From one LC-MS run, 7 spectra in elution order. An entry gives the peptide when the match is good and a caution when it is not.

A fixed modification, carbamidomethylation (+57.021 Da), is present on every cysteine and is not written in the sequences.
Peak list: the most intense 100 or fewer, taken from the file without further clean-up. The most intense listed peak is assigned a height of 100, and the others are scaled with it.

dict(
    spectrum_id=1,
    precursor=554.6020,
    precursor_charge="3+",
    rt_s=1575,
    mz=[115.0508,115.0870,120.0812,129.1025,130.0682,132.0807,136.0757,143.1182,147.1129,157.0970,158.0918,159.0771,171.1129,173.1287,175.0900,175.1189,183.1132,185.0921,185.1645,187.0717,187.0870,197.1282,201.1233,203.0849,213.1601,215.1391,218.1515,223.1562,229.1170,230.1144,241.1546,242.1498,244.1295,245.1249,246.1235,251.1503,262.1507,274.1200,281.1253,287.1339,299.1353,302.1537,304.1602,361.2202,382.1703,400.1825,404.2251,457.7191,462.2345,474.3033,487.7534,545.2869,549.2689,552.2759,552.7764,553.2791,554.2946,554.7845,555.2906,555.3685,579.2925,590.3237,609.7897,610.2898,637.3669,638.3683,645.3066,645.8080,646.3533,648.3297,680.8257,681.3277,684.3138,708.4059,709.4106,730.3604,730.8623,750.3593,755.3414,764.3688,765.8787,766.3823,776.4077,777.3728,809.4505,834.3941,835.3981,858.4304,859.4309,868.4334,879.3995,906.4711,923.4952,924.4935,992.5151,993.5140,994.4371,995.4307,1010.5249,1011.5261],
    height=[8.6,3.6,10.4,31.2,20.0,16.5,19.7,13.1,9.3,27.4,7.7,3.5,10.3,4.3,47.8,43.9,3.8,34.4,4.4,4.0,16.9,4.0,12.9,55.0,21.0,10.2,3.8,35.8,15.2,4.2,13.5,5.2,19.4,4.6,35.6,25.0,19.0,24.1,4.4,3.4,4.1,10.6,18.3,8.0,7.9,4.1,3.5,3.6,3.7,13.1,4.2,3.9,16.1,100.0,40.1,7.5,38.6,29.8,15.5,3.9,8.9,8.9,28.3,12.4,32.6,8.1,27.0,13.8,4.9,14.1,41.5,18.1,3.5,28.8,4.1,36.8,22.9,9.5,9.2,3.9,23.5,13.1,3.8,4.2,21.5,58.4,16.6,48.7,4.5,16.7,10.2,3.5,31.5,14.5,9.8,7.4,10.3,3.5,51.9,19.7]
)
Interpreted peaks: none
ID: no peptide assigned

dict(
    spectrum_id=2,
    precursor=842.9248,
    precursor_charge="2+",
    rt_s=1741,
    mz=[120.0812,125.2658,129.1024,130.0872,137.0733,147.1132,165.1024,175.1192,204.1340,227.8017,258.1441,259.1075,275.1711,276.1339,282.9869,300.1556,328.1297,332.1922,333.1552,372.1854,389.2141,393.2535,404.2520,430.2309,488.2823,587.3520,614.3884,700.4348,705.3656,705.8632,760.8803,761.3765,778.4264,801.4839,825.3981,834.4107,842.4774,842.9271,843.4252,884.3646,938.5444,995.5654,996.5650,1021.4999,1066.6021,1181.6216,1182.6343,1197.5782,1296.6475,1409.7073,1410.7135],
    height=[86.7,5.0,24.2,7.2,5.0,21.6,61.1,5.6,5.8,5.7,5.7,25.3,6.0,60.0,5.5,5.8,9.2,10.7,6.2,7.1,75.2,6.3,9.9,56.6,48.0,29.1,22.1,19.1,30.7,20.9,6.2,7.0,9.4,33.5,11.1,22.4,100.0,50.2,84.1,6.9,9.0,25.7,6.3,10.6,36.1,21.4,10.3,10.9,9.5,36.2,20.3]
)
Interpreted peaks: none
ID: unknown

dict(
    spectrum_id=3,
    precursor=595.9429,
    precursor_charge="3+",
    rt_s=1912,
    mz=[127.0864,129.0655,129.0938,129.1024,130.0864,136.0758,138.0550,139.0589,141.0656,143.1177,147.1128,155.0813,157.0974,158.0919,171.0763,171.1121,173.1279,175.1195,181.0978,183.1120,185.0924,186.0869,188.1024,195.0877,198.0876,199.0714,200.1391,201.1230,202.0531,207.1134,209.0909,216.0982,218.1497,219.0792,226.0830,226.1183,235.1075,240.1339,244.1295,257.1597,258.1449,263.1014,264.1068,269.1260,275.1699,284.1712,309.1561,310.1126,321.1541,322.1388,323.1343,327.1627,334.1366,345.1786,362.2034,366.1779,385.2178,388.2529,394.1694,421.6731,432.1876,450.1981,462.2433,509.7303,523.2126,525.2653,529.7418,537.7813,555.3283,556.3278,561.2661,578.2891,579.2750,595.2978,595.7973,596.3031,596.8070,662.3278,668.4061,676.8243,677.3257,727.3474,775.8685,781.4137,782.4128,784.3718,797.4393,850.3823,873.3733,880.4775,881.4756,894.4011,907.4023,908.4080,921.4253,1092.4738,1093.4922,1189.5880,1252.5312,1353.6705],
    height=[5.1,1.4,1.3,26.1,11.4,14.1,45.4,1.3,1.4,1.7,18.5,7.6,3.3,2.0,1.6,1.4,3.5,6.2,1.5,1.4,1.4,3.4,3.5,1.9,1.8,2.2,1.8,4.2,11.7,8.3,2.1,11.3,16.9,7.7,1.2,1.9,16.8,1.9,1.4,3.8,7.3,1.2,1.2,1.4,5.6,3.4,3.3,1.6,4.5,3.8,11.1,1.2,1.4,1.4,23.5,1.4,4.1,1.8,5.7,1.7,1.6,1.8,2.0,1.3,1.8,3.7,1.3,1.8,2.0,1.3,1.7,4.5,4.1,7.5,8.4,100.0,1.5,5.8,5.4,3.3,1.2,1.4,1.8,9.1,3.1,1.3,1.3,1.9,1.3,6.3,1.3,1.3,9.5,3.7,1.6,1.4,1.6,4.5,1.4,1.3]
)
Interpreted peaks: none
ID: no confident match

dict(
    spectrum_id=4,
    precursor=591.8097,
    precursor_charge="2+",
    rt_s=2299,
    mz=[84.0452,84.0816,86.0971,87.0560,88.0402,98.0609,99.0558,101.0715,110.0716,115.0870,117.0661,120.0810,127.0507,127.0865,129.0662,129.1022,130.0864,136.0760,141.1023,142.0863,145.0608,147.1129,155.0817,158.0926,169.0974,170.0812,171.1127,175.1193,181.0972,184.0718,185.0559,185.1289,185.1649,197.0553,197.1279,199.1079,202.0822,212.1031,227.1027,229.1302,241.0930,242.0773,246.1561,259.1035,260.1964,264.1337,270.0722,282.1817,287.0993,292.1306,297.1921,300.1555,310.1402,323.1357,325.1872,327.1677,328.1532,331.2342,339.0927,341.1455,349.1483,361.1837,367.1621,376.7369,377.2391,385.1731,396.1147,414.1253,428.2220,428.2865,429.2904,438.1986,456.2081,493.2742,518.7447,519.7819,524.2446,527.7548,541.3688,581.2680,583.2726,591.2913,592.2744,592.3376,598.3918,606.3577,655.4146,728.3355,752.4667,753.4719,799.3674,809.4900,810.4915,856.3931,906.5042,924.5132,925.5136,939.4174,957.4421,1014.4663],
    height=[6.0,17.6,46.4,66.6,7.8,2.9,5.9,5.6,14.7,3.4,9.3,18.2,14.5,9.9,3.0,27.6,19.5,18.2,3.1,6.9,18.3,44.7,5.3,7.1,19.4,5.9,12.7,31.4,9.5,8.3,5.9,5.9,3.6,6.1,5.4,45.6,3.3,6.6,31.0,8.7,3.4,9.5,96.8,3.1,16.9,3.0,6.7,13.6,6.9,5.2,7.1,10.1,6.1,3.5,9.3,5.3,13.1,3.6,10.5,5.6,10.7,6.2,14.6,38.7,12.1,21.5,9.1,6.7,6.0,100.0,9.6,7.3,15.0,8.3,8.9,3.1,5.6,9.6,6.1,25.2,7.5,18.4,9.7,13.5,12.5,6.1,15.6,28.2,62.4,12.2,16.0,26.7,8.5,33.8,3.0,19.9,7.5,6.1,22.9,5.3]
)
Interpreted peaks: none
ID: unknown

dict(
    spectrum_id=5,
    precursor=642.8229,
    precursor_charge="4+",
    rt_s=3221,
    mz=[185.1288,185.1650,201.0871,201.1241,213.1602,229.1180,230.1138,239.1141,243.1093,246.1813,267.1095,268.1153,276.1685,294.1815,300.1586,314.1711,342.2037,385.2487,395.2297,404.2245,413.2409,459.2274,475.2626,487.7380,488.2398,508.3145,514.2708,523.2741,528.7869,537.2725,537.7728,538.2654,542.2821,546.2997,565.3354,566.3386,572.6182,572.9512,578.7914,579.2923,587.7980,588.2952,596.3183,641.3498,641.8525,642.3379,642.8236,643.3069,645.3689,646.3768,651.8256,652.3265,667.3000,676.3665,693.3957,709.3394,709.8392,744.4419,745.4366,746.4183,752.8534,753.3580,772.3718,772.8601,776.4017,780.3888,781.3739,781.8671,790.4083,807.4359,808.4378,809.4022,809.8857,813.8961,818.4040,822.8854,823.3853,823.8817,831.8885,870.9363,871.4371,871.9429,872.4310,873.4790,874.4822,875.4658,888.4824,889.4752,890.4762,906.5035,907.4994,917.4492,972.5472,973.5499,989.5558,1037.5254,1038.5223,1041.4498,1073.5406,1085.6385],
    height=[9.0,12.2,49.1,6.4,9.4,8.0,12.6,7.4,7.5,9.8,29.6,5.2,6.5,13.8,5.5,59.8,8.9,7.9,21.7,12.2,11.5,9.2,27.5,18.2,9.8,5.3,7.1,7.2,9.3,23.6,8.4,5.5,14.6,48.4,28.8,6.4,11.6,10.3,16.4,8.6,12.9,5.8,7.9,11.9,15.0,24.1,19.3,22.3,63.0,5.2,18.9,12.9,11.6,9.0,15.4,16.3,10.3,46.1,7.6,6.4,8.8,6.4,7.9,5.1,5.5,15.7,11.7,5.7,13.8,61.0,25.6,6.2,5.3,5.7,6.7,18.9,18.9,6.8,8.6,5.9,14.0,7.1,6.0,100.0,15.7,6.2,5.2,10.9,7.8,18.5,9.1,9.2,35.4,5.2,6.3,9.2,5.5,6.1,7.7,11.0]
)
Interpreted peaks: none
ID: no reliable match
Seems to contain ions of: AELVEVVAAQTR, charge 2, m/z 643.36; its peaks: 201.0871 [b2]; 276.1685 [y2]; 314.1711 [b3]; 404.2245 [y3]; 413.2409 [b4]; 475.2626 [y4]; 542.2821 [b5]; 546.2997 [y5]; 641.3498 [b6]; 645.3689 [y6]; 873.4790 [y8]; 972.5472 [y9]; 1085.6385 [y10]

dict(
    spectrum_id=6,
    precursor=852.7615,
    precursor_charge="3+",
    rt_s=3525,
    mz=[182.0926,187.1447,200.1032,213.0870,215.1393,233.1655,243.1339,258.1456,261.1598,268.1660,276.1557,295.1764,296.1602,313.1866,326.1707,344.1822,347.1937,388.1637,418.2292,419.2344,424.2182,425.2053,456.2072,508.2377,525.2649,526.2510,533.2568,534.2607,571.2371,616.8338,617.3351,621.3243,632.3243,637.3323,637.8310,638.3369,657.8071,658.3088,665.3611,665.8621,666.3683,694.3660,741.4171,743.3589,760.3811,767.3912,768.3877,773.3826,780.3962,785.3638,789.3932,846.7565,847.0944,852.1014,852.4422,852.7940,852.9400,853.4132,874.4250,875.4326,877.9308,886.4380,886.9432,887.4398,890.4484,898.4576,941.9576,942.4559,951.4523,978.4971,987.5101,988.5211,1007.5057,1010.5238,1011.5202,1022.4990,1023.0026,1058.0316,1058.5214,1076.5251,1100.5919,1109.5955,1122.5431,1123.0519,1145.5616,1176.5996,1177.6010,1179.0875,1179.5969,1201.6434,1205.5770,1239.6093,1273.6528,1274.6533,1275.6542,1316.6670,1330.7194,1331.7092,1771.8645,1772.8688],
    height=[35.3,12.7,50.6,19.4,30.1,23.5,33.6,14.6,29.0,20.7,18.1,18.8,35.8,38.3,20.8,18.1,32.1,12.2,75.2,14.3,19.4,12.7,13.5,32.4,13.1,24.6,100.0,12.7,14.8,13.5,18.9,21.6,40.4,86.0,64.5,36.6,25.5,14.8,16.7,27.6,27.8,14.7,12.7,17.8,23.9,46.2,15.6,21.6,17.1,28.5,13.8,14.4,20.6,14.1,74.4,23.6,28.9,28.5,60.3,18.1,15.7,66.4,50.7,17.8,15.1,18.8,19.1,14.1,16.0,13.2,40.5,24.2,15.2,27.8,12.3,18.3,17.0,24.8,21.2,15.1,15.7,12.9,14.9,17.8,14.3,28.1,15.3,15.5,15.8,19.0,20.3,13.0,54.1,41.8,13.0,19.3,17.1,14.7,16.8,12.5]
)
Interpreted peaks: none
ID: not identified

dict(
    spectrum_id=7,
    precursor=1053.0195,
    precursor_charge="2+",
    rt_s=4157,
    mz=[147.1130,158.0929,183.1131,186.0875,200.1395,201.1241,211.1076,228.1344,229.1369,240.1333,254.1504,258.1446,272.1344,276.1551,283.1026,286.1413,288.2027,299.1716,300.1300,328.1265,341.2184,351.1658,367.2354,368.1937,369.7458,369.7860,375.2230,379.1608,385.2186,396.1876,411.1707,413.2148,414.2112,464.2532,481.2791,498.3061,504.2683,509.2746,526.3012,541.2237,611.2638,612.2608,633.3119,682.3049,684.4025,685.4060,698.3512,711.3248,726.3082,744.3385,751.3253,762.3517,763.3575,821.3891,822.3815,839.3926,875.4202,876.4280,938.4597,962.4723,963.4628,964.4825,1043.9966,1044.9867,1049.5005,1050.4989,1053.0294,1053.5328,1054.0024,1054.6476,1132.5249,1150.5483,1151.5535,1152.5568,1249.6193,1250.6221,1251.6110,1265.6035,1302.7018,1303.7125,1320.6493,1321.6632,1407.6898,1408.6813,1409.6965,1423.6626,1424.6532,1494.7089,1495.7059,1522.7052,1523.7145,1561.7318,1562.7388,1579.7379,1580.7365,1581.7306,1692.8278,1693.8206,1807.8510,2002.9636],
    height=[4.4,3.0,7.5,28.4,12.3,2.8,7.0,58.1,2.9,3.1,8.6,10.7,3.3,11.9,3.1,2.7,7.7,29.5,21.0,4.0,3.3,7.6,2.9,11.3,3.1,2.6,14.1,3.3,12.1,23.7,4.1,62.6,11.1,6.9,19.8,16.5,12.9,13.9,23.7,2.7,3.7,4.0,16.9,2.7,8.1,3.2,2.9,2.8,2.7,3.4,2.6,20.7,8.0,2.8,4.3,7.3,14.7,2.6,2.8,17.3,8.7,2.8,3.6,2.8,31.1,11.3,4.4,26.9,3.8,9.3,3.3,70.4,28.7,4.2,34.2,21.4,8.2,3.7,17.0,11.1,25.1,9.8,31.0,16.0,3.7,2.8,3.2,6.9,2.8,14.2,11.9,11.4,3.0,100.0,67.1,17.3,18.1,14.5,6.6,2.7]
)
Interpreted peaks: none
ID: none found

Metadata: Organism: Myxococcus xanthus DK 1622. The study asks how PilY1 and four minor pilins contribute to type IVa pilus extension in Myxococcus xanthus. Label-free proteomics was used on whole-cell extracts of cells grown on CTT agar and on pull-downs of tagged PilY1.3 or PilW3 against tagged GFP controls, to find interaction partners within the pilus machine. The sample: strain: DK1622 derivative. The peptides result from digestion with trypsin. Data were collected on Q Exactive.